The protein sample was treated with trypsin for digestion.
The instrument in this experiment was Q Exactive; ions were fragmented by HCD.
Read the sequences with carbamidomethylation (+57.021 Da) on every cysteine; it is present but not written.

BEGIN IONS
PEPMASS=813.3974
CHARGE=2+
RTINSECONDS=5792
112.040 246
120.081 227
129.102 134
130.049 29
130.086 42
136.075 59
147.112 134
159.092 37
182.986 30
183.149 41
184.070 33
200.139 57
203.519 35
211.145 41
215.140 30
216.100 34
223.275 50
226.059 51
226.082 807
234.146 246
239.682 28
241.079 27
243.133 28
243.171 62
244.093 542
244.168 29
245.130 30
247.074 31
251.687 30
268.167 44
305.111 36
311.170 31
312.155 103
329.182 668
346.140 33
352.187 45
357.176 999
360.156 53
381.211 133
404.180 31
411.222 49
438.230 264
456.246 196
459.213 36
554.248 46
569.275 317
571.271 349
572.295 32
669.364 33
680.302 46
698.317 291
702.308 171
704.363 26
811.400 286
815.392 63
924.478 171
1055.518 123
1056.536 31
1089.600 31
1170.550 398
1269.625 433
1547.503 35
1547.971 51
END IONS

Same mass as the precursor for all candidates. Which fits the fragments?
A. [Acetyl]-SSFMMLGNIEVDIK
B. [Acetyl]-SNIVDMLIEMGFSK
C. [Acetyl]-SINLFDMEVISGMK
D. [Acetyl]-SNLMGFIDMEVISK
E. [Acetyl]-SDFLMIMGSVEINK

Chosen: B ([Acetyl]-SNIVDMLIEMGFSK). Ion types: b and y; matched: 2 for A, 18 for B, 5 for C, 6 for D and 2 for E.

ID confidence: near certain
Assignments: 120.081 (F immonium) | 129.102 (y1-H2O) | 130.049 (b1) | 130.086 (y1-NH3) | 147.112 (y1) | 215.140 (IE-CO internal) | 216.100 (a2) | 226.082 (b2-H2O) | 234.146 (y2) | 243.133 (IE internal) | 244.093 (b2) | 245.130 (ML internal) | 247.074 (DM internal) | 329.182 (a3) | 346.140 (VDM internal) | 357.176 (b3) | 360.156 (DML internal) | 381.211 (y3) | 438.230 (y4) | 456.246 (b4) | 554.248 (b5-NH3) | 569.275 (y5) | 571.271 (b5) | 680.302 (y6-H2O) | 698.317 (y6) | 702.308 (b6) | 811.400 (y7) | 815.392 (b7) | 924.478 (y8) | 1055.518 (y9) | 1170.550 (y10) | 1269.625 (y11)